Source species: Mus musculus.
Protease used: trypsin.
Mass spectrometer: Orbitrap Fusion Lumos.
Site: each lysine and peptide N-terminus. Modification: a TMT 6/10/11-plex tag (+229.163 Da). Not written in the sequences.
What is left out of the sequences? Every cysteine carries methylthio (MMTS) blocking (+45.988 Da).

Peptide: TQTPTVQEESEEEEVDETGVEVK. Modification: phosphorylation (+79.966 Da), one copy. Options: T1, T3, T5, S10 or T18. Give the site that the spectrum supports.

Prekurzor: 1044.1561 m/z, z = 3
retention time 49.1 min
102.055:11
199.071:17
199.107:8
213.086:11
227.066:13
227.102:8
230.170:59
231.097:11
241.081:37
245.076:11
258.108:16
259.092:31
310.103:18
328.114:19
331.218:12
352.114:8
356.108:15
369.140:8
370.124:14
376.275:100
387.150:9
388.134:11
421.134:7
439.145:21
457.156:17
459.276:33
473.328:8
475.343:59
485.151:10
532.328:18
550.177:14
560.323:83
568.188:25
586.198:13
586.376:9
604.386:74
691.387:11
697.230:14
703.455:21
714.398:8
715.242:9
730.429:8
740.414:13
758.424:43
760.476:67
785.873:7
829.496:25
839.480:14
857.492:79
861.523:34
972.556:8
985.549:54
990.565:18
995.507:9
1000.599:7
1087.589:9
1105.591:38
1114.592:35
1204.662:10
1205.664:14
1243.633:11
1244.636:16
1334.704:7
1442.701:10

Ion evidence (b5 at 758.424, b6 at 857.492 and b7 at 985.549) fits S10, not T5. Fits S10, not T3: b3 at 560.323, b6 at 857.492 and b7 at 985.549. y6 at 861.523, y7 at 990.565 and y8 at 1105.591 will fit S10 but will not fit T18. The modification is assigned to S10: TQTPTVQEES(ph)EEEEVDETGVEVK.

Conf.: confident, 99%
Ion assignments:
102.055,imm(E)
199.107,internal-TP
213.086,internal-ET-H2O
227.066,internal-DE-H2O
230.170,cleaved tag
231.097,internal-ET
241.081,internal-EE-H2O
245.076,internal-DE
258.108,internal-QE
259.092,internal-EE
331.218,b1
369.140,internal-QEE-H2O
370.124,internal-EEE-H2O
376.275,y1
387.150,internal-QEE
388.134,internal-EEE
459.276,b2
475.343,y2
532.328,a3
560.323,b3
586.376,y3-H2O
604.386,y3
703.455,y4
730.429,a5
740.414,b5-H2O
758.424,b5
760.476,y5
829.496,a6
839.480,b6-H2O
857.492,b6
861.523,y6
972.556,y7-H2O
985.549,b7
990.565,y7
1087.589,y8-H2O
1105.591,y8
1114.592,b8
1204.662,y9
1205.664,y9 isotope
1243.633,b9
1244.636,b9 isotope